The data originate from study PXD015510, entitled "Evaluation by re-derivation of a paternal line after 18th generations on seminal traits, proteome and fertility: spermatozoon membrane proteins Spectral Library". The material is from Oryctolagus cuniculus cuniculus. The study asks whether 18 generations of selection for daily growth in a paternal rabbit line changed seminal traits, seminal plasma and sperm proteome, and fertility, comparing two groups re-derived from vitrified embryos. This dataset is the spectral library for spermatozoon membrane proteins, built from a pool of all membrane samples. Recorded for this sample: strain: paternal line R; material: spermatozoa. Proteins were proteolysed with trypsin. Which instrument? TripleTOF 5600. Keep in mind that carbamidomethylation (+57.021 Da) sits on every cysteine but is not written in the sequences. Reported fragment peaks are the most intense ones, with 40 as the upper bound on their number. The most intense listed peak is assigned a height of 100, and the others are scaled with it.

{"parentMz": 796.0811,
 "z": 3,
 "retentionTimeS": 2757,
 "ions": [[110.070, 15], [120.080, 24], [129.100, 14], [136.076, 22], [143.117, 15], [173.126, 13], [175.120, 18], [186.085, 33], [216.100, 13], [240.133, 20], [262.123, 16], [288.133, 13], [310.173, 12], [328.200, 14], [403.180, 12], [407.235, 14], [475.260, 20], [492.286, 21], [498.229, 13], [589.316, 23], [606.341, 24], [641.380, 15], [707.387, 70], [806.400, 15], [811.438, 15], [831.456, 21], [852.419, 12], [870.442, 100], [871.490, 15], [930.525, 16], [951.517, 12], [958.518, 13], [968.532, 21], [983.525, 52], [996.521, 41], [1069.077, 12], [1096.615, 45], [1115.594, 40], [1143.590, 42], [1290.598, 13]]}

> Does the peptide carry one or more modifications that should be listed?
Yes, the peptide is modified: oxidation on M12.

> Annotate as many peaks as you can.
175.120 = y1 +R, 492.286 = y4 +FGL, 606.341 = y5 +N, 707.387 = y6 +T, 870.442 = y7 +Y, 983.525 = y8 +L, 1096.615 = y9 +L, 186.085 = b2 +GQ, 641.380 = b6, 996.521 = b10, 1143.590 = b11 +F, 328.200 = y3-NH3, 475.260 = y4-NH3, 589.316 = y5-NH3, 968.532 = a10, 1115.594 = a11, 120.080 = imm(F), 136.076 = imm(Y)

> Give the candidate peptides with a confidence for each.
GQVTVRPSGNFM[+15.9949]LLYTNFGLR (almost certain)

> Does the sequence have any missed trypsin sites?
No missed cleavages.

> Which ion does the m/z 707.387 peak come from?
m/z 707.387 = y6; the last 6 residues (TNFGLR), charge 1+.

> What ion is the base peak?
Peak at m/z 870.442, assigned y7: the last 7 residues (YTNFGLR), charge 1+.